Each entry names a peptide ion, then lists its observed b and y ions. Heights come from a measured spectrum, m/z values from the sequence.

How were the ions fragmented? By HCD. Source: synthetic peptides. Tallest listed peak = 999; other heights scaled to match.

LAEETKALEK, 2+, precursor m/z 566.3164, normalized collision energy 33
147.113 999 y1
185.128 679 b2
276.155 100 y2
314.171 140 b3
389.239 100 y3
460.277 260 y4
474.256 310 y8++
509.774 729 y9++
588.372 260 y5
689.419 380 y6
743.393 140 b7
818.462 609 y7
947.504 669 y8
985.520 140 b9
1018.542 410 y9

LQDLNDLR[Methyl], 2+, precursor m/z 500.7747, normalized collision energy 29
189.135 70 y1
242.150 200 b2
302.219 310 y2
357.177 110 b3
417.246 50 y3
531.289 140 y4
644.373 180 y5
759.400 999 y6
887.458 100 y7

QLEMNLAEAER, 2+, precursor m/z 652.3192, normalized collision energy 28
175.119 180 y1
242.150 300 b2
304.162 110 y2
371.193 210 b3
375.199 280 y3
467.227 40 y8++
502.233 10 b4
504.241 390 y4
575.278 949 y5
616.276 20 b5
688.362 460 y6
729.360 10 b6
802.405 689 y7
929.440 30 b8
933.446 589 y8
1062.488 999 y9
1175.573 100 y10

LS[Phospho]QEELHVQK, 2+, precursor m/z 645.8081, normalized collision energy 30
147.113 639 y1
275.171 689 y2
281.090 110 b2
374.240 729 y3
377.216 30 y6++
441.738 110 y7++
505.767 120 y8++
511.299 999 y4
589.266 90 y9++
624.383 699 y5
753.425 879 y6
882.468 929 y7
917.376 40 b7
1010.527 170 y8
1177.525 40 y9

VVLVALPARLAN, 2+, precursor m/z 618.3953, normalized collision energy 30
133.061 40 y1
199.144 529 b2
312.228 509 b3
321.190 40 y6++
411.297 100 b4
482.334 130 b5
544.320 50 y5
595.418 40 b6
641.373 999 y6
754.457 280 y7
825.494 739 y8
924.562 270 y9
1037.647 190 y10
1103.730 30 b11

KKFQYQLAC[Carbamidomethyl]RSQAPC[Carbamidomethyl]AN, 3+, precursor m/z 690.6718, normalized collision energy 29
129.102 80 b2++
133.061 350 y1
204.098 150 y2
257.197 40 b2
364.129 60 y3
404.266 20 b3
412.227 20 b6++
461.181 290 y4
468.769 20 b7++
532.218 40 y5
532.324 10 b4
662.353 30 b10++
695.388 20 b5
705.869 30 b11++
769.898 260 b12++
805.417 999 b13++
823.446 20 b6
853.943 60 b14++
903.410 10 y8
933.959 260 b15++
936.530 10 b7
969.477 280 b16++
1063.441 20 y9
1134.478 20 y10

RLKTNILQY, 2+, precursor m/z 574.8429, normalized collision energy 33
182.081 260 y1
270.192 90 b2
307.193 60 b5++
310.140 260 y2
363.735 220 b6++
398.287 130 b3
420.277 170 b7++
423.224 50 y3
440.250 30 y7++
484.306 280 b8++
499.335 40 b4
613.378 300 b5
726.462 659 b6
839.546 999 b7
967.605 130 b8

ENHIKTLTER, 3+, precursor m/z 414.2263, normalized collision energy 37
175.119 749 y1
304.162 210 y2
374.222 20 y6++
381.152 250 b3
405.209 999 y3
494.236 40 b4
518.293 559 y4
619.341 390 y5
747.436 190 y6
860.520 110 y7

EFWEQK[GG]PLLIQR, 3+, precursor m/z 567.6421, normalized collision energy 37
175.119 140 y1
277.118 40 b2
303.178 110 y2
370.245 50 y6++
416.262 260 y3
463.198 20 b3
491.314 30 y7++
529.346 420 y4
592.240 20 b4
642.430 240 y5
720.299 10 b5
739.482 999 y6
981.620 40 y7
1109.679 30 y8
1238.722 20 y9

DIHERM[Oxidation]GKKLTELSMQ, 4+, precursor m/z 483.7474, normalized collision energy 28
147.076 729 y1
229.118 40 b2
278.117 30 y2
326.164 20 b5++
366.177 60 b3
475.255 40 y8++
485.586 20 b12+++
495.220 10 b4
523.280 120 b13+++
552.291 999 b14+++
556.287 10 b9++
595.971 300 b15+++
612.830 20 b10++
663.353 20 b11++
727.875 60 b12++
784.417 80 b13++
827.933 450 b14++
893.453 20 b15++

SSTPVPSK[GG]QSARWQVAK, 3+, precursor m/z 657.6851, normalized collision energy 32
147.113 30 y1
175.071 20 b2
218.150 40 y2
316.182 10 y5++
317.218 20 y3
592.799 30 b11++
658.365 30 y10++
701.881 50 y11++
750.408 999 y12++
799.942 70 y13++
848.468 220 y14++
898.992 20 y15++
945.526 20 y8
1073.585 30 y9
1499.808 30 y12

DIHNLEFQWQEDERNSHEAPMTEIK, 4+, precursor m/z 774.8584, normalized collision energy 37
147.113 719 y1
260.197 659 y2
359.694 90 y6++
366.177 939 b3
389.239 110 y3
435.211 80 b7++
480.220 769 b4
490.287 330 y4
593.304 529 b5
621.328 90 y5
700.653 70 y17+++
718.380 999 y6
722.347 979 b6
771.372 370 y13++
789.417 440 y7
793.684 60 b19+++
828.886 70 y14++
869.415 340 b7
893.407 210 y15++
918.460 200 y8
957.437 180 y16++
997.474 290 b8
1021.454 80 b16++
1050.476 190 y17++
1154.504 150 b18++

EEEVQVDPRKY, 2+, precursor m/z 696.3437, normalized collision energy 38
259.092 110 b2
310.176 20 y2
388.135 80 b3
466.277 10 y3
563.330 999 y4
678.357 20 y5
777.425 20 y6
905.484 80 y7
1004.552 30 y8
1133.595 20 y9

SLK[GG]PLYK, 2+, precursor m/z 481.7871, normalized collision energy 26
147.113 350 y1
201.123 270 b2
310.176 220 y2
381.729 250 y5++
423.260 30 y3
438.271 160 y6++
443.261 609 b3
520.313 999 y4
762.451 919 y5
816.461 140 b6